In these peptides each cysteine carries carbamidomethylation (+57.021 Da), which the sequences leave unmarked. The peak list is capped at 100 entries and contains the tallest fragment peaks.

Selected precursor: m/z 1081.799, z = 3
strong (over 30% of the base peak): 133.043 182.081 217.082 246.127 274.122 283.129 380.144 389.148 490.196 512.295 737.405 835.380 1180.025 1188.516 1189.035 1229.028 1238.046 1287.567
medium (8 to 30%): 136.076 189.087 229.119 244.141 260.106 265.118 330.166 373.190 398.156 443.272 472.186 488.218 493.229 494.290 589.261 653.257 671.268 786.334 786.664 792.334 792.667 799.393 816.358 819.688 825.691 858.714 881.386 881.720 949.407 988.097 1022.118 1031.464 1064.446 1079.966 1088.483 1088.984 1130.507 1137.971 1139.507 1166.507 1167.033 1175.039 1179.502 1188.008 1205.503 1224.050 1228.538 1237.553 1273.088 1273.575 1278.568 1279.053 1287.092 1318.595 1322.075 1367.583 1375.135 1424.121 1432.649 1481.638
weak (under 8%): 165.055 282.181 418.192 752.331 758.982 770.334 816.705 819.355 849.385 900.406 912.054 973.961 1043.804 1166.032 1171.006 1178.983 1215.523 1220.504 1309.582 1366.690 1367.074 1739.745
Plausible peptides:
1) SRAKS(ph)PQPPVEEEDEHFDDTVVCLDTY (prob. 0.98)
PTMs: phosphorylation on S5; Formula: C135H204N35O54PS; Monoisotopic mass: 3242.3751 Da; Intensity explained: 37%; Bond coverage: 11 of 26; Protein: Heterogeneous nuclear ribonucleoprotein U (HNRNPU, Q00839); Protein's organism: Homo sapiens
Annotation: y(1) (182.08) | y(2) (283.13) | y(3) (398.16) | y(5) (671.27) | y(6) (770.33) | b(2) (244.14) | b(4) (443.27) | b(7) (835.38) | b(7)^2+ (418.19) | b(18)^2+ (1079.97) | b(20)^2+ (1188.01) | b(23)^2+ (1367.07) | y(2)-18 (265.12) | y(3)-18 (380.14) | y(4)-18 (493.23) | y(5)-18 (653.26) | y(6)-18 (752.33) | b(5)-98 (512.30) | b(7)-98 (737.41) | b(19)-98^2+ (1088.48) | b(20)-18^2+ (1178.98) | b(21)-18^2+ (1228.54) | b(21)-17^2+ (1229.03) | b(22)-17^2+ (1278.57) | internal-LDT (330.17) | internal-VCL (373.19) | internal-CLD (389.15) | internal-VCLD (488.22) | internal-CLDT (490.20) | Imm-C(cam) (133.04) | Imm-Y (136.08) | b(19)-98^2+ isotope (1088.98)

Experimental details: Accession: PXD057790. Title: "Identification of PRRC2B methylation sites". The sample comes from Homo sapiens. Anti-HA immunoprecipitation from HEK 293T cells; S-trap digestion with chymotrypsin, reduction and alkylation, Oasis HLB cleanup; nanoAcquity nanoLC on Q Exactive Plus, DDA Top10; Proteome Discoverer search for arginine methylation. Sample conditions: strain: HEK 293T; extract: chymotrypsin digest. Proteins were digested with chymotrypsin. MS2 fragmentation method: HCD.